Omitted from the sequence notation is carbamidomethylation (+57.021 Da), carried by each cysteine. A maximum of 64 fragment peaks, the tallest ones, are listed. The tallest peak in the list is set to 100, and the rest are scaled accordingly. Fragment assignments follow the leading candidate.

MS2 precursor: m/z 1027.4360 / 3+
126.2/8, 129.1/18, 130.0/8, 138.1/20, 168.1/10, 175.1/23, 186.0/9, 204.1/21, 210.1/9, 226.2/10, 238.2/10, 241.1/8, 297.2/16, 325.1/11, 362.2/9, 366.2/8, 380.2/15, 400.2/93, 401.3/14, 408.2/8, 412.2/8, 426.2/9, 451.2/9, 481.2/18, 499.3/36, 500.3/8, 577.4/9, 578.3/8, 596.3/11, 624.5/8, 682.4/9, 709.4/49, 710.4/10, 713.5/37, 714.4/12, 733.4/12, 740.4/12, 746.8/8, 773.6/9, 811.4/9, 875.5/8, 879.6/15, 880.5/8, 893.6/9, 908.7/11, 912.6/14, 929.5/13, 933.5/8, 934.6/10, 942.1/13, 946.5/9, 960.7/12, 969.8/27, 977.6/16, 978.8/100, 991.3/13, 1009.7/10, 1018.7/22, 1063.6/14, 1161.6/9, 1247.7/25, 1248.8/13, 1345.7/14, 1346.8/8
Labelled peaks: nothing assigned
Likeliest peptide: not identified

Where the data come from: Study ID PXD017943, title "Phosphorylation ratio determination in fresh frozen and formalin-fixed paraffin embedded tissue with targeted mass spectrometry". Origin (species): Homo sapiens. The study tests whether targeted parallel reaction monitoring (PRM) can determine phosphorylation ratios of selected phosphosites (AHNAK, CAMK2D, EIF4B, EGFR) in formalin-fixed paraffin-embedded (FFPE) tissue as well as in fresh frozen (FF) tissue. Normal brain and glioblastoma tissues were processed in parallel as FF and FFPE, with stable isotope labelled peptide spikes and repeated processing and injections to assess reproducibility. Recorded for this sample: material: fresh frozen brain tissue; clinical group: normal brain. Source instrument: Orbitrap Fusion Lumos. The fragment scans are low resolution (about ±0.5 m/z).